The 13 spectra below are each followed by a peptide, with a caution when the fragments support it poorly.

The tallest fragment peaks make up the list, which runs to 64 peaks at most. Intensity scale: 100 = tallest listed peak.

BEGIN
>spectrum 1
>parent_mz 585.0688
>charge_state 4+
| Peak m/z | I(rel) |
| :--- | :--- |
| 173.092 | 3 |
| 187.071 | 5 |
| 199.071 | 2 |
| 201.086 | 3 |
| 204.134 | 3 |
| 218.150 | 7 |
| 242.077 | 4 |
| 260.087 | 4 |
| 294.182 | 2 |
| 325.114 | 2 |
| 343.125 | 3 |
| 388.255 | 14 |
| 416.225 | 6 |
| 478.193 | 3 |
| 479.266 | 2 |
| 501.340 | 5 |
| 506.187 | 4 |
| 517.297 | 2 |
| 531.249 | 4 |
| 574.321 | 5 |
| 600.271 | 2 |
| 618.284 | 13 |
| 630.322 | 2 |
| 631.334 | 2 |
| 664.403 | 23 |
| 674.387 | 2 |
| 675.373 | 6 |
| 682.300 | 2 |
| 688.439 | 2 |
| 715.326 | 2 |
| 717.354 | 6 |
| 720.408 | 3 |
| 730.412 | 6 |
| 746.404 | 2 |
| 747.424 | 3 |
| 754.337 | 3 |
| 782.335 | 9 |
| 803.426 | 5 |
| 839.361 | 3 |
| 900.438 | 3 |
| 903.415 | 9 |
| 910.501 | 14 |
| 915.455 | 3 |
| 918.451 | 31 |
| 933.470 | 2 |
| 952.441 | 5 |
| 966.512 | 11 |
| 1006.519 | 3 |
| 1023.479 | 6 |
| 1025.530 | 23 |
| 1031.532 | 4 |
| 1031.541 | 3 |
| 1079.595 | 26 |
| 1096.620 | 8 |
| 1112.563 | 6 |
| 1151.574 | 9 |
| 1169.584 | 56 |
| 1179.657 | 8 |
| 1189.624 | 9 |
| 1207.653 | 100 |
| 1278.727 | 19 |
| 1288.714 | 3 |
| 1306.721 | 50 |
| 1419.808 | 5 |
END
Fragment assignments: y(2) = 204.134, y(4) = 388.255, y(5) = 517.297, y(6) = 574.321, y(7) = 675.373, y(8) = 746.404, y(9) = 803.426, y(10) = 918.451, y(11) = 1031.541, b(8) = 966.512, b(9) = 1079.595, b(10) = 1207.653, b(11) = 1306.721, b(12) = 1419.808, y(10)-18 = 900.438, b(11)-18 = 1288.714, a(10) = 1179.657, a(11) = 1278.727, int. AT = 173.092, int. GE = 187.071, int. EA = 201.086
Candidate: QRPREEVALQVIN[Deamidated]GATGEALGK, probability 0.99
Chemical formula: C99H169N31O34 | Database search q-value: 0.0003

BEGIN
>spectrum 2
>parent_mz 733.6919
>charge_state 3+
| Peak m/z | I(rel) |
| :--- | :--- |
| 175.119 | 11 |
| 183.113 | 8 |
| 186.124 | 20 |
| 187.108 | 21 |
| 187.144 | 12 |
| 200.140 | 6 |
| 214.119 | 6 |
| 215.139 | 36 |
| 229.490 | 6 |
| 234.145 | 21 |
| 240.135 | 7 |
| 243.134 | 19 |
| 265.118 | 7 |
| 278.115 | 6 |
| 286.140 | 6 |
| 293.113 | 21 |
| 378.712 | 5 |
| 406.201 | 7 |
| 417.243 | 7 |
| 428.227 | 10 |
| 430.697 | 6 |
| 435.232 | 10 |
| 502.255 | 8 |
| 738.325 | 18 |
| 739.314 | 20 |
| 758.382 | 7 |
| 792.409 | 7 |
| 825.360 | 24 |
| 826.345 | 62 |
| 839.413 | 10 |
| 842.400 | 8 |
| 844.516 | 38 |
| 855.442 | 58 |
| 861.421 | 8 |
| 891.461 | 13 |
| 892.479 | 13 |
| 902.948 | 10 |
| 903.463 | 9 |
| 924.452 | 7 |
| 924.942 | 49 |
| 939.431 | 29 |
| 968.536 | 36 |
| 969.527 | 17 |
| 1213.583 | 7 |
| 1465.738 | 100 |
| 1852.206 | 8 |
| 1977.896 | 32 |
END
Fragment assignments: y(2) = 234.145, y(7) = 739.314, y(8) = 826.345, y(9) = 939.431, b(8) = 855.442, b(8)^2 = 428.227, b(9) = 968.536, b(2)-17 = 240.135, int. AAA = 214.119, int. IYE = 406.201
Candidate: KQWAQAAAIYELSSSN[Deamidated]SESK, probability 0.80

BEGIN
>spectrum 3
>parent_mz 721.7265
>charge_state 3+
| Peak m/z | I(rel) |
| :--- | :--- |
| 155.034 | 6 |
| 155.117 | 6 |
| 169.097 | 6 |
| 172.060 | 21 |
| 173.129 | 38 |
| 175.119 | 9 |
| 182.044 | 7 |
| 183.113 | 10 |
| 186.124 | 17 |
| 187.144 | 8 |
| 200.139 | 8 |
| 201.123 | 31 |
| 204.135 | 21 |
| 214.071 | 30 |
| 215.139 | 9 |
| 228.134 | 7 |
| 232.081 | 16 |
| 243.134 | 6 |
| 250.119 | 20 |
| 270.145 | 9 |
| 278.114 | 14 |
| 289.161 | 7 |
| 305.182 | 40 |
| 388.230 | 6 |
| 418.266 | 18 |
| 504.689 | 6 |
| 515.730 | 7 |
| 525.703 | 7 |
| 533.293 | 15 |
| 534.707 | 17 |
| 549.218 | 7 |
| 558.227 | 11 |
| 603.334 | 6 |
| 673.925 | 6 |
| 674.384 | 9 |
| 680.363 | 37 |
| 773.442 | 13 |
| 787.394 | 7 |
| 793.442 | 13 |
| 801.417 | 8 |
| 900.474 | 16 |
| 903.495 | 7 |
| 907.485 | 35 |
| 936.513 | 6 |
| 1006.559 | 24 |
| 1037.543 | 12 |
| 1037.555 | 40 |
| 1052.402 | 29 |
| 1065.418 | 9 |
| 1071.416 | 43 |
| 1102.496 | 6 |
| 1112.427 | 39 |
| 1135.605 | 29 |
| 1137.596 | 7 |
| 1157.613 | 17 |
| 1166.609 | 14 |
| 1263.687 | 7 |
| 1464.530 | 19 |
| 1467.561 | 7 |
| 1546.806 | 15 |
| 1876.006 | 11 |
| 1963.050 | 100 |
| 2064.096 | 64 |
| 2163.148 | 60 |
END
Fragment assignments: y(2) = 204.135, y(3) = 305.182, y(4) = 418.266, y(5) = 533.293, y(6) = 680.363, y(7) = 793.442, y(8) = 907.485, y(9) = 1006.559, y(10) = 1135.605, y(11) = 1263.687, y(16) = 1876.006, y(17) = 1963.050, y(18) = 2064.096, b(2) = 201.123, b(7) = 787.394, b(8) = 900.474, b(10) = 1157.613, y(2)-18 = 186.124, b(2)-18 = 183.113, b(3)-18 = 270.145, a(2) = 173.129, int. IT-28 = 187.144, int. AK = 200.139, int. IT = 215.139, int. NI = 228.134
Candidate: VTSAKE[Carbamidomethyl]NIKEVNIFDITGK, probability 0.45 / VTSAK[Carbamidomethyl]ENIKEVNIFDITGK, probability 0.25

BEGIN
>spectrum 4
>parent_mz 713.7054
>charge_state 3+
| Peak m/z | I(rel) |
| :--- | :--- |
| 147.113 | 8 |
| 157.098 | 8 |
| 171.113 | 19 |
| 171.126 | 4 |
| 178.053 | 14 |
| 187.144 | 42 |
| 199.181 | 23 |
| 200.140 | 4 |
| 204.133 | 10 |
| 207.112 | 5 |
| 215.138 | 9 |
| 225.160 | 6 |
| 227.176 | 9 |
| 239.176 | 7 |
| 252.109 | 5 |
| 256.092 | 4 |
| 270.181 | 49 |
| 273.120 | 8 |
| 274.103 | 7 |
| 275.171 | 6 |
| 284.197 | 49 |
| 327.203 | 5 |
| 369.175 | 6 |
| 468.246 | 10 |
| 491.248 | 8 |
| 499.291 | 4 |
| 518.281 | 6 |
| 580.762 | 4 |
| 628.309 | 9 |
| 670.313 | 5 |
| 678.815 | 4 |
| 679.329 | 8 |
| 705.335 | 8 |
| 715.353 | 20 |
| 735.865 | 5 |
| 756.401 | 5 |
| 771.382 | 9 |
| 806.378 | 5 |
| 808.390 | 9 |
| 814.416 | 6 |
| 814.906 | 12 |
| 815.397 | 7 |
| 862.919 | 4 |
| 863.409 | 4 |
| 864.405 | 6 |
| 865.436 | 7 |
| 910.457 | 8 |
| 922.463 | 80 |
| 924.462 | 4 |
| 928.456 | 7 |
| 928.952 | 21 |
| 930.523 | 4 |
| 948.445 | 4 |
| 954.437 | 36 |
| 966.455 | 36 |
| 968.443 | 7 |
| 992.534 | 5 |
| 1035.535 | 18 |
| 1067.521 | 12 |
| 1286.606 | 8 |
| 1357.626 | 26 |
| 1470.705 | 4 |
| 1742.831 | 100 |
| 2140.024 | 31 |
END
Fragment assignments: y(1) = 147.113, y(3) = 275.171, y(5) = 491.248, y(6) = 628.309, y(7) = 756.401, y(12) = 1286.606, y(13) = 1357.626, y(13)^2 = 679.329, y(14) = 1470.705, y(14)^2 = 735.865, y(15)^2 = 771.382, y(16)^2 = 814.906, y(17) = 1742.831, y(18)^2 = 928.456, b(2) = 171.113, b(3) = 284.197, y(2)-18 = 200.140, y(9)-18 = 924.462, y(13)-18^2 = 670.313, y(16)-17^2 = 806.378, y(17)-18^2 = 862.919, y(17)-17^2 = 863.409, int. SEG-18 = 256.092, int. NSA = 273.120, int. SEG = 274.103
Candidate: GLLINSAIADTQAN[Deamidated]KHSEGAK, probability 0.65 / GLLINSAIADTQ[Deamidated]ANKHSEGAK, probability 0.30

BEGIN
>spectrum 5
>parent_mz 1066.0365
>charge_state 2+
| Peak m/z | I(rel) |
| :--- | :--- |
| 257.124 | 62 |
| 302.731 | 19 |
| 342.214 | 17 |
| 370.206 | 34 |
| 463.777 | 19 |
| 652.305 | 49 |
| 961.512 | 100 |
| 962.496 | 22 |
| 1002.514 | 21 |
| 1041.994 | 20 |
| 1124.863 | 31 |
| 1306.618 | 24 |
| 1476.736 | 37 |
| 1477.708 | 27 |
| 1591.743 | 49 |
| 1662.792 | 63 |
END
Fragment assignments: y(5) = 652.305, y(8) = 961.512, y(11) = 1306.618, y(13) = 1476.736, y(14) = 1591.743, y(15) = 1662.792, b(3) = 257.124, b(4) = 370.206, a(4) = 342.214
Candidate: GAQLVADGLETDPIVFTS[Formyl]NR, probability 0.20 / GAQLVADGLETDPIVFT[Formyl]SNR, probability 0.20

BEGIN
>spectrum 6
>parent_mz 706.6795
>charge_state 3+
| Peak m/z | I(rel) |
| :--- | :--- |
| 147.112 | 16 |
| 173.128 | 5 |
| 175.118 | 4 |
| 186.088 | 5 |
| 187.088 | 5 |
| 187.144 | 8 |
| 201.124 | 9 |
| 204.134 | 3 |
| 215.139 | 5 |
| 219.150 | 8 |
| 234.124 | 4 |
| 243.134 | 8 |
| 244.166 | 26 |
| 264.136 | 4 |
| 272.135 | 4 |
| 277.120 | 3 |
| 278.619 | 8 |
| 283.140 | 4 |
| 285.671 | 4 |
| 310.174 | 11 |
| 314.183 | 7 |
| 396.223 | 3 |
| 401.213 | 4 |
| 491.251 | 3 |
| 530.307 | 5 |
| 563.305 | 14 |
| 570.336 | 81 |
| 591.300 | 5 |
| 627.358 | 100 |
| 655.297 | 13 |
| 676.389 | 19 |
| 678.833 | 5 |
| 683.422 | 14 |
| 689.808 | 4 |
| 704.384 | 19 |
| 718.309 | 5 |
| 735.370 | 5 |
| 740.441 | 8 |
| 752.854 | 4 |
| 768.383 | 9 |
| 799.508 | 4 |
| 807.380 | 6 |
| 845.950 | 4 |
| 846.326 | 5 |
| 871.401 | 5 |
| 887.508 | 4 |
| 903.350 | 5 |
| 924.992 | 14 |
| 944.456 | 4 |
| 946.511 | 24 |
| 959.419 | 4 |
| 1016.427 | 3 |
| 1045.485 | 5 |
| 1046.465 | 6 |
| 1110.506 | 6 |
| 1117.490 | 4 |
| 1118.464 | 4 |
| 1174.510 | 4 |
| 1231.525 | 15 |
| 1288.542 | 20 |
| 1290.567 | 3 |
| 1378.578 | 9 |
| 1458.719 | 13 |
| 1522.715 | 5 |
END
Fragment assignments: none made
Candidate: none found

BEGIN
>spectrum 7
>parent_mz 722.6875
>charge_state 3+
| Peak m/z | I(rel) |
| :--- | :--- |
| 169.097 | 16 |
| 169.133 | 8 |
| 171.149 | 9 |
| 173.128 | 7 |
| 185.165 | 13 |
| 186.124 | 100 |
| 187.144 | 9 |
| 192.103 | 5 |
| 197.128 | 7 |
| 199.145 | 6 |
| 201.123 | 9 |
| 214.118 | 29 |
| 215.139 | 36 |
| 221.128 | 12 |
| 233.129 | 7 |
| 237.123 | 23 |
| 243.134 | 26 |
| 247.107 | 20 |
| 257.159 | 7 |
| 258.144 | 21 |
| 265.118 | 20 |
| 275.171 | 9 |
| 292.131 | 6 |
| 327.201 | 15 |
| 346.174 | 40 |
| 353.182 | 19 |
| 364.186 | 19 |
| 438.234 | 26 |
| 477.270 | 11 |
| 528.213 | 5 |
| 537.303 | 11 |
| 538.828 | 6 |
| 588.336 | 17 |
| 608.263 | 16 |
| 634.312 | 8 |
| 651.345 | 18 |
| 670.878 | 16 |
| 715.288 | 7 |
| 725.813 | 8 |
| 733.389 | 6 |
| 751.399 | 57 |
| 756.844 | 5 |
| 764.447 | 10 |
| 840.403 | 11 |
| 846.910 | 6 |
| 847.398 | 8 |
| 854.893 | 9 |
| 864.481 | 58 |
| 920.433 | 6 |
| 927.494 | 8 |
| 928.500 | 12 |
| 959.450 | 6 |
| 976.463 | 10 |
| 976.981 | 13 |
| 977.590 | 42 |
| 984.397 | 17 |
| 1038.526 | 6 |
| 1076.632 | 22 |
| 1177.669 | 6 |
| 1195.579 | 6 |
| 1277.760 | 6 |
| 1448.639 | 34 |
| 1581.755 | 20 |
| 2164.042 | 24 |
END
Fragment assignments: y(2) = 275.171, y(3) = 438.234, y(4) = 537.303, y(5) = 651.345, y(7) = 927.494, y(14)^2 = 920.433, y(15)^2 = 976.981, b(2) = 214.118, b(3) = 327.201, b(5) = 608.263, y(2)-18 = 257.159, y(2)-17 = 258.144, y(5)-17 = 634.312, y(8)-17 = 1038.526, a(2) = 186.124
Candidate: NVLEQPYKDQYLNVYQK plus an aluminium ion in place of three protons (+23.958 Da), site not determined, probability 0.90

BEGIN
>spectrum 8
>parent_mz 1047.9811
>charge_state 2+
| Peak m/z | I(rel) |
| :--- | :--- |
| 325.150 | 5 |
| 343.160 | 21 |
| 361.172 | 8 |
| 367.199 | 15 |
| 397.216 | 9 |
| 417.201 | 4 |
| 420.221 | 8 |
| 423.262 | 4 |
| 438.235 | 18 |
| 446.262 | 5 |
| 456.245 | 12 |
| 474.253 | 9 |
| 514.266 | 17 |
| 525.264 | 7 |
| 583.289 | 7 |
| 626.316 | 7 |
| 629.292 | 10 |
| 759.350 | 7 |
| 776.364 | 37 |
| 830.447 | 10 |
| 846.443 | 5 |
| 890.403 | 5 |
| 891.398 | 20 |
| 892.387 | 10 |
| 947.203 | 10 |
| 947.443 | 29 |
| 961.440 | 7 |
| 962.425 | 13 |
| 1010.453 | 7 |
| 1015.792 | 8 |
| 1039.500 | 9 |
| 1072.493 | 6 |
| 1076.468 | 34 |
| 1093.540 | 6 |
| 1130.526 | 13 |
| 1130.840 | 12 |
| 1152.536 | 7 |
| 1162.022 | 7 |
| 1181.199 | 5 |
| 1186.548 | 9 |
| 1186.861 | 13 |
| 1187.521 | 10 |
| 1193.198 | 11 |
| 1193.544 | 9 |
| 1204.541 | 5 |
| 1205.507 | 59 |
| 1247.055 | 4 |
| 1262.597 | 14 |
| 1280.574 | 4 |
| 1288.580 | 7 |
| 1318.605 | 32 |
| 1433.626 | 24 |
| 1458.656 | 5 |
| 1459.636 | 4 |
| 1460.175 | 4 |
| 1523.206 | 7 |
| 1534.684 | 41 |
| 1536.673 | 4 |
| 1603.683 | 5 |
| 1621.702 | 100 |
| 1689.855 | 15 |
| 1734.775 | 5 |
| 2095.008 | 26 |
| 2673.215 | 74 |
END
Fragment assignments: y(3) = 367.199, y(4) = 514.266, y(5) = 629.292, y(6) = 776.364, y(7) = 891.398, y(8) = 962.425, y(9) = 1076.468, y(10) = 1205.507, y(11) = 1318.605, y(12) = 1433.626, y(13) = 1534.684, y(14) = 1621.702, y(15) = 1734.775, b(4) = 361.172, b(5) = 474.253, y(14)-18 = 1603.683, b(4)-18 = 343.160, b(5)-18 = 456.245, b(8)-18 = 759.350, b(12)-18 = 1186.548, b(12)-17 = 1187.521, a(5) = 446.262, int. LSTD = 417.201
Candidate: TASTLSTDIENAN[Deamidated]FDFYGK, probability 0.90 / TASTLSTDIEN[Deamidated]ANFDFYGK, probability 0.10
Chemical formula: C92H135N21O35 | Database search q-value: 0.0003

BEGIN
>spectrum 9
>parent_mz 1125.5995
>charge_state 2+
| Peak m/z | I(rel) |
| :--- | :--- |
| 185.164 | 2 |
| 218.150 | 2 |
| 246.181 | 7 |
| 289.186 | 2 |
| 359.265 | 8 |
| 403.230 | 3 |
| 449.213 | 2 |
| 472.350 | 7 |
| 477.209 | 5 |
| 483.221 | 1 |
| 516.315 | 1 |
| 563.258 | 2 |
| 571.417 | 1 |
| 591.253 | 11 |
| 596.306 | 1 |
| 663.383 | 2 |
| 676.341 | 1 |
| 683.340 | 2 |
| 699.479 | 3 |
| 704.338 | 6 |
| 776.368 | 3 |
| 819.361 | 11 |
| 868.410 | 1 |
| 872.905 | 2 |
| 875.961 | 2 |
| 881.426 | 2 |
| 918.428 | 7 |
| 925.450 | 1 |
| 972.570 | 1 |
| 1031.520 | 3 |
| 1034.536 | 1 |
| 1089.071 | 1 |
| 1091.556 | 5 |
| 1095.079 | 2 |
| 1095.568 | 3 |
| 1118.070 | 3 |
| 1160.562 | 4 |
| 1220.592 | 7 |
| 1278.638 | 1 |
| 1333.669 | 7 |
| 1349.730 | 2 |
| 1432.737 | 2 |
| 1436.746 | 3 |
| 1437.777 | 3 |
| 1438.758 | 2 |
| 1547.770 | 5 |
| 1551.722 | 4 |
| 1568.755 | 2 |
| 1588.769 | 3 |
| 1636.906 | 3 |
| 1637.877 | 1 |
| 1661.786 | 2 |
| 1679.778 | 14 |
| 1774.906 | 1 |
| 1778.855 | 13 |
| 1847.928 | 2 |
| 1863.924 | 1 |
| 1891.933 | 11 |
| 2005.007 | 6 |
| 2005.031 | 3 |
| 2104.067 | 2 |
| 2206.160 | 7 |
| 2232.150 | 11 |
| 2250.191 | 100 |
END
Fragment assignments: none made
Candidate: unknown

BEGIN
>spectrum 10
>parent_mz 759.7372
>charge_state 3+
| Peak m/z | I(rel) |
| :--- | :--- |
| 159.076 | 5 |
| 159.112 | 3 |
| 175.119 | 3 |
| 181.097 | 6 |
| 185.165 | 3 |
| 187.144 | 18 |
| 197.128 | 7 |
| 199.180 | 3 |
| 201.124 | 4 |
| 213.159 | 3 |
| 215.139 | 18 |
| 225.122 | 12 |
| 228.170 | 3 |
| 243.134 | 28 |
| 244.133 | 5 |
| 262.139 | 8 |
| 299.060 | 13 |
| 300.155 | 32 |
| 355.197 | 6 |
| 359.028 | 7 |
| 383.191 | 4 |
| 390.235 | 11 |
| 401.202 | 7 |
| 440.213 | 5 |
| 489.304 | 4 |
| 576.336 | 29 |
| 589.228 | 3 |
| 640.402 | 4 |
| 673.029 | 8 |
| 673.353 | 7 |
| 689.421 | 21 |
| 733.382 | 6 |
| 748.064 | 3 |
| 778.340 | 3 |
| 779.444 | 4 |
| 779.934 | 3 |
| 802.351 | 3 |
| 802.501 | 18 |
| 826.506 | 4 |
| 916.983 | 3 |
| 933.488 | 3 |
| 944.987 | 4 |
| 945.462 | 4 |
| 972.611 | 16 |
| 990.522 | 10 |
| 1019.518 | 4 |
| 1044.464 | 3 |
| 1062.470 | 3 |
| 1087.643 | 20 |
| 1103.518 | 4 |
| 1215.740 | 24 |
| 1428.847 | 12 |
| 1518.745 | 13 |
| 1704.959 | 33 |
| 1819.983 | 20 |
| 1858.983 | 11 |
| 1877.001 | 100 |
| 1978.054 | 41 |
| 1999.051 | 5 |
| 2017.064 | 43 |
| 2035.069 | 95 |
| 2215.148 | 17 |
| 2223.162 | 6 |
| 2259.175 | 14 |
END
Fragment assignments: y(2) = 262.139, y(3) = 390.235, y(4) = 489.304, y(5) = 576.336, y(6) = 689.421, y(7) = 802.501, y(9) = 972.611, y(10) = 1087.643, y(11) = 1215.740, y(13) = 1428.847, y(14)^2 = 779.444, y(15) = 1704.959, y(16) = 1819.983, y(17) = 1877.001, y(18) = 1978.054, y(19) = 2035.069, b(2) = 243.134, b(3) = 300.155, b(4) = 401.202, b(10) = 1062.470, y(2)-18 = 244.133, y(17)-18 = 1858.983, y(19)-18 = 2017.064, b(2)-18 = 225.122, b(4)-18 = 383.191, b(5)-18 = 440.213, b(10)-18 = 1044.464, b(19)-17 = 1999.051, a(2) = 215.139, int. GT = 159.076, int. IS = 201.124, int. VK = 228.170
Candidate: [Formyl]-TLGTGDFENVKDGLLISVKDK, probability 0.80 / T[Formyl]LGTGDFENVKDGLLISVKDK, probability 0.05

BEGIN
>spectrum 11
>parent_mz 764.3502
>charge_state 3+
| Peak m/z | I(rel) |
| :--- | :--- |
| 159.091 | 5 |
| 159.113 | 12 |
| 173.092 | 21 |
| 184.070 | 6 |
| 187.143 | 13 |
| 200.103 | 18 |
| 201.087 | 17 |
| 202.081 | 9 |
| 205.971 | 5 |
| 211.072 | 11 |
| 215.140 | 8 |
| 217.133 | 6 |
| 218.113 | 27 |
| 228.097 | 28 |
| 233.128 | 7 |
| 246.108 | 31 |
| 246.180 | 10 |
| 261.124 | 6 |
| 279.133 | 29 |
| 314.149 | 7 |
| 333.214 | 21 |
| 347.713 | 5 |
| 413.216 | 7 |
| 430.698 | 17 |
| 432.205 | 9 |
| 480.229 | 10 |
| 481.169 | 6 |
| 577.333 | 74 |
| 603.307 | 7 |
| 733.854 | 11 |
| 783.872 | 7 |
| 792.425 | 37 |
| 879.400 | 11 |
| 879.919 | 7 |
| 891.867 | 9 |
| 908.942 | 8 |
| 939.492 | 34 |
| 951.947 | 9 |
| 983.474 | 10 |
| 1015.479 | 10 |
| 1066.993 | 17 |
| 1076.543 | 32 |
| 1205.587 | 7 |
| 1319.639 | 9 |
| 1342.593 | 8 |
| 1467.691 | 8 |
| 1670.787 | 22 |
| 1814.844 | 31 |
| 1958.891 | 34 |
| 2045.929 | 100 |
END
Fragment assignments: none made
Candidate: none found

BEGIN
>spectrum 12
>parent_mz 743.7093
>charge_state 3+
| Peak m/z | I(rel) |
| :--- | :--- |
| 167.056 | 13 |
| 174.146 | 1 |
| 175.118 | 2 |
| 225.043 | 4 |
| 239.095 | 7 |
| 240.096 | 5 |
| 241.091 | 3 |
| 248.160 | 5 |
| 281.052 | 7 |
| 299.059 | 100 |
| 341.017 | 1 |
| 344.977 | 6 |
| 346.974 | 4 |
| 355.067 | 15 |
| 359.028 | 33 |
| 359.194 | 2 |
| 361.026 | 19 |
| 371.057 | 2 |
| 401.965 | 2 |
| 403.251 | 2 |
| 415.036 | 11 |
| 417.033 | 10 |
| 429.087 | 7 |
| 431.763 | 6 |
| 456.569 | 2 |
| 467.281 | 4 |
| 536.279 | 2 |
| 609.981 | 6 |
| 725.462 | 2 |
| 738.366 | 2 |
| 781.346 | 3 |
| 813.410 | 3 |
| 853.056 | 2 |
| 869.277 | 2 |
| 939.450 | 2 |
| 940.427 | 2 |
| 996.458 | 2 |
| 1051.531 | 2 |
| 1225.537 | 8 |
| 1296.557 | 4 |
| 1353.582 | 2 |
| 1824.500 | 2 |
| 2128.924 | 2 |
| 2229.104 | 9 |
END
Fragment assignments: y(2) = 248.160, y(8) = 939.450, y(11) = 1225.537, y(12) = 1296.557, b(6) = 725.462, b(7)^2 = 431.763, b(8)^2 = 467.281, y(3)-18 = 359.194
Candidate: KD[Carbamidomethyl]VLIVHAAGNDGYNIDETK, probability 0.10 / [Carbamidomethyl]-KDVLIVHAAGNDGYNIDETK, probability 0.10 / KDVLIVH[Carbamidomethyl]AAGNDGYNIDETK, probability 0.10 / K[Carbamidomethyl]DVLIVHAAGNDGYNIDETK, probability 0.05

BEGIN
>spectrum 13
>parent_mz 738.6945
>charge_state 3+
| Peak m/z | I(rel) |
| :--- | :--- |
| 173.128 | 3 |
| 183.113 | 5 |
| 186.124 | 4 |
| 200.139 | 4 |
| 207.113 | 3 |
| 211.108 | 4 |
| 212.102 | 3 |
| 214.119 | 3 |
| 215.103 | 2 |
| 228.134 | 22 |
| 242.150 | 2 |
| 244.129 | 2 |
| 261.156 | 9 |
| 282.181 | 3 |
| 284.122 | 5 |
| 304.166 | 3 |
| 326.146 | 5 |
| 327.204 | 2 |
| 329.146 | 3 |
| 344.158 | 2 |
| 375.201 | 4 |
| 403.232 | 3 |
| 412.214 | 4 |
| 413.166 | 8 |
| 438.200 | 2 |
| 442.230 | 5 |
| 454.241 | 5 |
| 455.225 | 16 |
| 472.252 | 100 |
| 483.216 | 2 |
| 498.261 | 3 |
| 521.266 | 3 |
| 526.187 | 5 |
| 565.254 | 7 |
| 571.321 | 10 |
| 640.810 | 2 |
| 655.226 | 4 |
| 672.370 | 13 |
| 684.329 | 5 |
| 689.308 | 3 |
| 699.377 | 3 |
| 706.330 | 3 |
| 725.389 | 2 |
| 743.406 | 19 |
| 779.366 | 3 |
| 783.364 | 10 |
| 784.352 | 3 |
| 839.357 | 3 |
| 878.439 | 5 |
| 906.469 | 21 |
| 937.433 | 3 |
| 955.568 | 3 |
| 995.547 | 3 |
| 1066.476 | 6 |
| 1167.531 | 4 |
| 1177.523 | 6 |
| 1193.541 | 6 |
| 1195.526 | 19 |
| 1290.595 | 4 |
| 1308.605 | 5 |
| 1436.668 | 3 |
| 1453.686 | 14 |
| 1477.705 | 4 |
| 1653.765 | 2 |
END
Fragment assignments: y(2) = 261.156, y(3) = 375.201, y(4) = 472.252, y(5) = 571.321, y(6) = 672.370, y(7) = 743.406, y(8) = 906.469, b(2) = 228.134, b(3) = 327.204, b(5) = 565.254, b(7) = 783.364, b(9) = 937.433, b(10) = 1066.476, b(11) = 1195.526, b(12) = 1308.605, y(2)-17 = 244.129, y(4)-18 = 454.241, y(4)-17 = 455.225, y(7)-18 = 725.389, b(2)-17 = 211.108, b(11)-18 = 1177.523, b(12)-18 = 1290.595, a(2) = 200.139, a(11) = 1167.531, int. NV-28 = 186.124, int. PN = 212.102, int. NV = 214.119, int. PGE = 284.122, int. PNN = 326.146, int. PGEE = 413.166
Candidate: INVDVFAPGEEIYATVPNNK + an aluminium ion in place of three protons (+23.958 Da) (site open), probability 0.90

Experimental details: Sample from Flavobacterium johnsoniae. Protein cleavage by trypsin. Source instrument: Q Exactive Plus. Where isotope peaks gave a fragment's charge, it was converted to its singly charged m/z.